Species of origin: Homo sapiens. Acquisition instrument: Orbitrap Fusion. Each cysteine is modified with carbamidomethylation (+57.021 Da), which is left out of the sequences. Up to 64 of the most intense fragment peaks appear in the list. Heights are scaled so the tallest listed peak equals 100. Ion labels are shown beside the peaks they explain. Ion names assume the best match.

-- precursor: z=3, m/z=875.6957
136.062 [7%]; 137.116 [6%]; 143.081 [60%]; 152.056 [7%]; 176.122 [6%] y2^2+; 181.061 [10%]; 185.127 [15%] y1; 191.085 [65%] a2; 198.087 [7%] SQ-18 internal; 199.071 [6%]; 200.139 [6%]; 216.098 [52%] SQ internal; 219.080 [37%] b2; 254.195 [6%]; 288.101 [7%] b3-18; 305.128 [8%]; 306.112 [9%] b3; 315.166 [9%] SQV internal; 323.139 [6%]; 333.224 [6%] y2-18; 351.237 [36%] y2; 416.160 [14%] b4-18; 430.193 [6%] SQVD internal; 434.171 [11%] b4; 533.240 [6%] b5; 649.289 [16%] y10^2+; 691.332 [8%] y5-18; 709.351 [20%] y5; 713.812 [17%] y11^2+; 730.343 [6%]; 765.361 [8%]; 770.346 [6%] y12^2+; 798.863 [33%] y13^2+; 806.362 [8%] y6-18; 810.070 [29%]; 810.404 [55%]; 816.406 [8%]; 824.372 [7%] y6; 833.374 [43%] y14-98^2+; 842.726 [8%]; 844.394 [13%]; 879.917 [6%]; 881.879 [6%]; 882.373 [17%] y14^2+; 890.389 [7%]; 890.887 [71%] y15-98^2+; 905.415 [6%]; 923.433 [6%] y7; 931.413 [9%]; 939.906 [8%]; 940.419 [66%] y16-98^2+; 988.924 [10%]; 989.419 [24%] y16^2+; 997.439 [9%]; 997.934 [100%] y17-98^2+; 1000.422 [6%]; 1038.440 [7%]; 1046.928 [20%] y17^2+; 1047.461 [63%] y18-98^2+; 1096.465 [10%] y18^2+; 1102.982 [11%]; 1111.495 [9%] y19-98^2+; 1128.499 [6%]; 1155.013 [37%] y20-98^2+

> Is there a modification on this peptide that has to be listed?
Yes, list phosphorylation on S9, a heavy SILAC label on R21 and a heavy SILAC label on R22.

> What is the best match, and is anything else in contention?
SMSQVDVDS[+79.9663]GIENMEVDENDR[+10.0083]R[+10.0083], secure, 99%

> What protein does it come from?
Ubiquitin conjugation factor E4 B (UBE4B, O95155), residues 116 to 137.